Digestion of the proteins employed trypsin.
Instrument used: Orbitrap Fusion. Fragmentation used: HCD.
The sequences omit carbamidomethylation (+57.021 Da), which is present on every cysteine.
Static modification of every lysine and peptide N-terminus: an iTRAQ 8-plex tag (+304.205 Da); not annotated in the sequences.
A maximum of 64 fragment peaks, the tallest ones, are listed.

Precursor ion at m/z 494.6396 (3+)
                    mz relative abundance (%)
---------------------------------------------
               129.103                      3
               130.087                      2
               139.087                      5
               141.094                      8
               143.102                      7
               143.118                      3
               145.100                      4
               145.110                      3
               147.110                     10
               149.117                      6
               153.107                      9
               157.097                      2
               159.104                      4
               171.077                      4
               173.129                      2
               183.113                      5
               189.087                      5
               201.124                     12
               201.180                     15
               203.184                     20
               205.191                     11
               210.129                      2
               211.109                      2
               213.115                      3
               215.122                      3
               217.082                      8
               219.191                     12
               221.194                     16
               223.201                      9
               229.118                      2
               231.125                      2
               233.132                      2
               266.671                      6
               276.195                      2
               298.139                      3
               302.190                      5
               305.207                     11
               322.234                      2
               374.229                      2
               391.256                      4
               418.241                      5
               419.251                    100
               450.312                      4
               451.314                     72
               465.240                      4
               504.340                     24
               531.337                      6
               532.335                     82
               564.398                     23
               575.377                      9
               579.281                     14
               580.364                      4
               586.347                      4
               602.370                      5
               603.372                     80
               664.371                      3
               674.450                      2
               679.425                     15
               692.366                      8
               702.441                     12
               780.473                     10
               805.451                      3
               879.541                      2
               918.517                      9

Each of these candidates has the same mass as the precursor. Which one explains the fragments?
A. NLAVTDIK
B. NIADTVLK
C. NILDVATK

Candidate A. Matched b and y fragment ions: 10 for A, 7 for B and 3 for C.

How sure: 0.99
Peaks accounted for: int. VT-CO at 173.129; int. VT-H2O at 183.113; int. TD-CO at 189.087; int. VT at 201.124; int. TD at 217.082; int. DI at 229.118; a1 at 391.256; b1 at 419.251; y1 at 451.314; a2 at 504.340; b2 at 532.335; y2 at 564.398; a3 at 575.377; b3-NH3 at 586.347; b3 at 603.372; a4 at 674.450; y3 at 679.425; b4 at 702.441; y4 at 780.473; y5 at 879.541; b6 at 918.517